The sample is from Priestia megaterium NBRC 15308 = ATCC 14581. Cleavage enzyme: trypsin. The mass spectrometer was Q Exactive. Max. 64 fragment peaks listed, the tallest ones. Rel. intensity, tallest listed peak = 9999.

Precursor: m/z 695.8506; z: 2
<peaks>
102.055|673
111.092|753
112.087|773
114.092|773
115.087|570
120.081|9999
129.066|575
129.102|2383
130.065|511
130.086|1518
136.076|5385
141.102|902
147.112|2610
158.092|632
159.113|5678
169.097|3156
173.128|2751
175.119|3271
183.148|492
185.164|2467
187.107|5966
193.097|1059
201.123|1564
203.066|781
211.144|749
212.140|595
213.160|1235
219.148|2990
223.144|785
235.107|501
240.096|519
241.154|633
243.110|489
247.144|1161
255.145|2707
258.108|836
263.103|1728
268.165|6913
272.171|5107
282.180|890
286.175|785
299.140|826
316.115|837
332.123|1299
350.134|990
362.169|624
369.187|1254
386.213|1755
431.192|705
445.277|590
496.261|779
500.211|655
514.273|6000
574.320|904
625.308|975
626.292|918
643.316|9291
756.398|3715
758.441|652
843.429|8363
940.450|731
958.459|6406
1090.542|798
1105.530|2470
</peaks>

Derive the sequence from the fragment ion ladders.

Precursor m/z 695.8506 at 2+ works out to 1389.687 Da neutral mass.

Series: y; read from: C-terminus; start: water plus a proton (19.018):
y1 175.119: +156.101 = R
y2 272.171: +97.052 = P
y3 386.213: +114.042 = N
y4 514.273: +128.060 = Q
y5 643.316: +129.043 = E
y6 756.398: +113.082 = L/I
y7 843.429: +87.031 = S
y8 958.459: +115.030 = D
y9 1105.530: +147.071 = F
Between the last y ion and the whole peptide (MH+): 285.16 = a gap that could be V + W

Beginning at a proton (1.007), read the b ions from the N-terminus:
b2 187.107: +186.100 = a gap that could be S + V
b3 286.175: +99.068 = V

Putting the steps together: <186.100>VFDSLEQNPR. This is not a full sequence. Read L as L or I.

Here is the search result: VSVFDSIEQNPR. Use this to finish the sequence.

VS weighs 186.100, for the gap of 186.100.
Whole peptide: calculated 1389.689 Da, measured 1389.687.

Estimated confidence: secure
Interpreted peaks: 175.119 is y1, 272.171 is y2, 386.213 is y3, 514.273 is y4, 643.316 is y5, 756.398 is y6, 843.429 is y7, 958.459 is y8, 1105.530 is y9, 187.107 is b2, 286.175 is b3, 158.092 is y1-NH3, 255.145 is y2-NH3, 369.187 is y3-NH3, 496.261 is y4-H2O, 625.308 is y5-H2O, 626.292 is y5-NH3, 940.450 is y8-H2O, 169.097 is b2-H2O, 268.165 is b3-H2O, 159.113 is a2, 173.128 is internal SI-CO, 201.123 is internal SI, 203.066 is internal DS, 219.148 is internal VF-CO, 235.107 is internal FD-CO, 240.096 is internal EQ-H2O, 243.110 is internal QN, 247.144 is internal VF, 258.108 is internal EQ, 263.103 is internal FD, 332.123 is internal FDS-H2O, 350.134 is internal FDS, 362.169 is internal VFD, 102.055 is Imm-E, 112.087 is Imm-R-NH3, 120.081 is Imm-F